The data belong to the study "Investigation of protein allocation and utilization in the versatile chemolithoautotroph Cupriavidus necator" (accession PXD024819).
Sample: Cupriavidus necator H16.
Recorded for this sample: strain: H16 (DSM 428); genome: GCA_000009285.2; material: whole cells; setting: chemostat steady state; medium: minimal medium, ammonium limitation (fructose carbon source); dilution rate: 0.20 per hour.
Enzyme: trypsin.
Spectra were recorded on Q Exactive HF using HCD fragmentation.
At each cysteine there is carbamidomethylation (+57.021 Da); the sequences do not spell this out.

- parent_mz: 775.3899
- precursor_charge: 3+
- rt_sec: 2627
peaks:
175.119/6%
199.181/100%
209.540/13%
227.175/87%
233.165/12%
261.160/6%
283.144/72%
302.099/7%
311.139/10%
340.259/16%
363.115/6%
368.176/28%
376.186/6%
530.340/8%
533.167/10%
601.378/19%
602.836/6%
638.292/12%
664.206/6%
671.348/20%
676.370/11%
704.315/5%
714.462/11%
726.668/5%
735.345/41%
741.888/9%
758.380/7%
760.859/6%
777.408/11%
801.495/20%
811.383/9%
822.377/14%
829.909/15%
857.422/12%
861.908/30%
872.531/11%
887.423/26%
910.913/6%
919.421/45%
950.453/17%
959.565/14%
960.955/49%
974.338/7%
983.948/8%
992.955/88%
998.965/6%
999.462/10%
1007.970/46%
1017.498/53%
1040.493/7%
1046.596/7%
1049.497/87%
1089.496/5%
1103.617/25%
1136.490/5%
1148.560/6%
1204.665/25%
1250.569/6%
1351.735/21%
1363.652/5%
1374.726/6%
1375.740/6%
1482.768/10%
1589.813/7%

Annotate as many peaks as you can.
175.119 (y1); 638.292 (y6); 735.345 (y7); 368.176 (y7(2+)); 822.377 (y8); 1136.490 (y11); 704.315 (y13(2+)); 760.859 (y14(2+)); 811.383 (y15(2+)); 861.908 (y16(2+)); 919.421 (y17(2+)); 992.955 (y18(2+)); 1049.497 (y19(2+)); 227.175 (b2); 340.259 (b3); 1374.726 (b12); 1589.813 (b14); 311.139 (y6-NH3(2+)); 671.348 (y7-CH4SO); 758.380 (y8-CH4SO); 829.909 (y16-CH4SO(2+)); 887.423 (y17-CH4SO(2+)); 910.913 (y17-NH3(2+)); 960.955 (y18-CH4SO(2+)); 983.948 (y18-H2O(2+)); 1017.498 (y19-CH4SO(2+)); 1040.493 (y19-H2O(2+)); 199.181 (a2); 233.165 (IF-CO internal); 261.160 (IF internal); 302.099 (DGE internal); 376.186 (IFD internal); 1375.740 (b12 isotope)

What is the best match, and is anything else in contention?
LIIFDTTLRDGEQSPGASM[Oxidation]TR
Est. probability: 99%
Alternative assignments: none in contention

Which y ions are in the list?
y1, y6, y7, y8, y11, y13, y14, y15, y16, y17, y18 and y19.

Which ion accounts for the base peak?
For m/z 199.181, the assignment is a2: the first 2 residues (LI), charge 1+, minus CO.